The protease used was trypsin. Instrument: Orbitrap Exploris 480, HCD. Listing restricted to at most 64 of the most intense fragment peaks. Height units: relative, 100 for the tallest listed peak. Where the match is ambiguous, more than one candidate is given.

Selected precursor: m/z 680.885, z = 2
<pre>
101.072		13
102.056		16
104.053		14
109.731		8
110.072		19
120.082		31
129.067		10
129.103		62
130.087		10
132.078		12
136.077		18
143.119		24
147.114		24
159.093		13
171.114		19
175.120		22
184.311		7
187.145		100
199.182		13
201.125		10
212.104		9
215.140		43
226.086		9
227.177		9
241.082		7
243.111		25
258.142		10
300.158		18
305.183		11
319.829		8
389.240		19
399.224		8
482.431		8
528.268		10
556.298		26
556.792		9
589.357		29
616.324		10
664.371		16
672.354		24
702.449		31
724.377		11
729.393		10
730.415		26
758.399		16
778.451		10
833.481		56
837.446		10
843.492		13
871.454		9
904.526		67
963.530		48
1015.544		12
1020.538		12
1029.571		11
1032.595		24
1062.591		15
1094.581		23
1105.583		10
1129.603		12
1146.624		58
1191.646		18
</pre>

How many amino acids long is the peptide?
Residues: 12.

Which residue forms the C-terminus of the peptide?
K, that is, lysine.

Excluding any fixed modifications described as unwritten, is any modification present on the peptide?
No.

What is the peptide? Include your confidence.
TLNQAMLTVLEK
How sure: 0.99

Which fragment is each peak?
147.114 (y1) | 389.240 (y3) | 589.357 (y5) | 702.449 (y6) | 833.481 (y7) | 904.526 (y8) | 1032.595 (y9) | 1146.624 (y10) | 215.140 (b2) | 528.268 (b5) | 129.103 (y1-H2O) | 130.087 (y1-NH3) | 258.142 (y2-H2O) | 1015.544 (y9-NH3) | 1129.603 (y10-NH3) | 187.145 (a2) | 672.354 (precursor-NH3 2+) | 201.125 (int(TV)) | 243.111 (int(NQ)) | 101.072 (immonium Q) | 102.056 (immonium E) | 104.053 (immonium M)

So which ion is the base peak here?
The peak at m/z 187.145 is a2: the first 2 residues (TL), charge 1+, minus CO.